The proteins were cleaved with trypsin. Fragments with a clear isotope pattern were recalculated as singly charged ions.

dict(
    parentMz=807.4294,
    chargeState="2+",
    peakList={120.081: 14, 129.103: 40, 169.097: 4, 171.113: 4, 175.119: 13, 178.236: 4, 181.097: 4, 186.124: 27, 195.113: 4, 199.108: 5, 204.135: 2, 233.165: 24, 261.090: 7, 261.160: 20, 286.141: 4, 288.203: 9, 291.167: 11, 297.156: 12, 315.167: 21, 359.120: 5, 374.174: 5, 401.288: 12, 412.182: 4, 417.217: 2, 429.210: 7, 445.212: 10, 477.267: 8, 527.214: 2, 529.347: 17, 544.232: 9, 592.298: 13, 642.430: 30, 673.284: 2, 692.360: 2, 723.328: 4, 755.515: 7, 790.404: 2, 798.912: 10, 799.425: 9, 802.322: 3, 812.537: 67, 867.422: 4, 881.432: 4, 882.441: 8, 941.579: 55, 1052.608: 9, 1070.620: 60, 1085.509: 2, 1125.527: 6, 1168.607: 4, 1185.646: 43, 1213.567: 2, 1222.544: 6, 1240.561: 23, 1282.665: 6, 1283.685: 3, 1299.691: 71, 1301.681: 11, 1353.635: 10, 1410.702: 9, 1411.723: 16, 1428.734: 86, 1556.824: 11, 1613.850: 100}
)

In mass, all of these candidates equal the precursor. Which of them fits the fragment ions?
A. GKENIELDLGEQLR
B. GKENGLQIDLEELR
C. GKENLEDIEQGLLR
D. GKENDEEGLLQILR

Answer: D
Number of matched b and y ions: 9 for A, 9 for B, 11 for C and 21 for D.

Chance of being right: 99%
Labelled peaks: 1613.850 [prec], 1428.734 [y12], 1299.691 [y11], 812.537 [y7], 1070.620 [y9], 941.579 [y8], 1185.646 [y10], 642.430 [y5], 186.124 [b2], 315.167 [b3], 529.347 [y4], 175.119 [y1], 297.156 [b3-H2O], 401.288 [y3], 1556.824 [y13], 798.912 [prec-NH3²⁺], 544.232 [b5], 1052.608 [y9-H2O], 288.203 [y2], 429.210 [b4], 755.515 [y6], 1282.665 [y11-NH3], 359.120 [int END], 169.097 [b2-NH3], 412.182 [b4-NH3], 171.113 [int GL], 802.322 [b7], 527.214 [b5-NH3], 1085.509 [b10], 1213.567 [b11], 673.284 [b6]